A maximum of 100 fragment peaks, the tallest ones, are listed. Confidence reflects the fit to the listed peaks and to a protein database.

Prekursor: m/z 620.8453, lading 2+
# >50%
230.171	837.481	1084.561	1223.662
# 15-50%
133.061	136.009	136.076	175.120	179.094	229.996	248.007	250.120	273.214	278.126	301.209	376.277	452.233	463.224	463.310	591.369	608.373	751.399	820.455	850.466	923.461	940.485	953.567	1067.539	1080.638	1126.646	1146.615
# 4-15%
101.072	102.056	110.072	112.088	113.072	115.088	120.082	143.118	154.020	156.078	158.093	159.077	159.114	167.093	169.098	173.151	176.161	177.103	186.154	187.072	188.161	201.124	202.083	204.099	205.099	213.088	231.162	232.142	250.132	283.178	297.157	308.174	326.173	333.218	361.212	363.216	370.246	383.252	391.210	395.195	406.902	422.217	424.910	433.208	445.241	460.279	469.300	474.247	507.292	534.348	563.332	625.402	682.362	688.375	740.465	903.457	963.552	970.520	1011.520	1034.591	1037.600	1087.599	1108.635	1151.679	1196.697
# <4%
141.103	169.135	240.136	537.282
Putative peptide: [TMT6plex]-APARPDLSAN
Posterior probability: 99%
Alternative assignments: none close
Mods: a TMT 6/10/11-plex tag on the N-terminus; Chemical formula: C50[13C]4H90N15[15N]O17; Intensity explained: 31%; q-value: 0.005; Cleavage: one end was not made by the enzyme
Identified fragments:
112.088,imm(R-NH3)
133.061,y1
187.072,y2-NH3
204.099,y2
230.171,whole tag
273.214,a1
301.209,b1
326.173,internal PDL
469.300,b3
537.282,internal PARPD
608.373,b4-NH3
625.402,b4
820.455,b6-NH3
837.481,b6
923.461,y9-NH3
940.485,y9
1037.600,b8
1080.638,a9
1108.635,b9

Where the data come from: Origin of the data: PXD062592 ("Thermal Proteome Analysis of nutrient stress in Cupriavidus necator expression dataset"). The sample was obtained from Cupriavidus necator H16. Protease: trypsin. Instrument: Q Exactive. The peak lists were processed by MaxQuant, which moves fragments of known charge to their 1+ m/z.